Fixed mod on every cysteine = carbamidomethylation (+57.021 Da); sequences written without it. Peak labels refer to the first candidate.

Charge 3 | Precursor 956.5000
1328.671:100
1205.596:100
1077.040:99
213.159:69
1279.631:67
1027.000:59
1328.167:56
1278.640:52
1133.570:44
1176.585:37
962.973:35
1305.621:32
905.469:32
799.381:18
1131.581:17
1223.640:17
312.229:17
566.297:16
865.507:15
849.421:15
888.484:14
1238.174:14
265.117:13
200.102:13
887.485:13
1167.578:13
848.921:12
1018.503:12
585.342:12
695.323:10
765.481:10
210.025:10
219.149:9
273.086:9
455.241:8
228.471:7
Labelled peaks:
1131.581 → y10
566.297 → y10++
799.381 → y14++
848.921 → y15++
905.469 → y16++
962.973 → y17++
1027.000 → y18++
1176.585 → y21++
1278.640 → y23++
1328.167 → y24++
213.159 → b2
312.229 → b3
1018.503 → y18-NH3++
1167.578 → y21-H2O++
585.342 → b6-H2O
265.117 → internal YT
849.421 → y15++ isotope
1328.671 → y24++ isotope
Likeliest peptide: IVVFGSIVQDLVSYTDSFPRPGESVR
ID confidence: 0.90
Chemical formula: C130H203N33O40 | Calculated mass: 2866.4865 Da | Mass error: -2.9 ppm | Share of listed intensity explained: 54% | Backbone bonds with an ion: 9 of 25 | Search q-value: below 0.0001 | From protein: Ribokinase (CELE_F07A11.5, Q19133) | Location: 8-33 | Taxon: Caenorhabditis elegans | Order not fixed by the main ion series: I1-V2, F4-G5, S6-V8, S13-D16, S17-R26

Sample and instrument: The sample derives from Caenorhabditis elegans. Sample details: material: whole worms; extract: tryptic digest of worm lysate. Protein cleavage by trypsin. The data come from Q Exactive.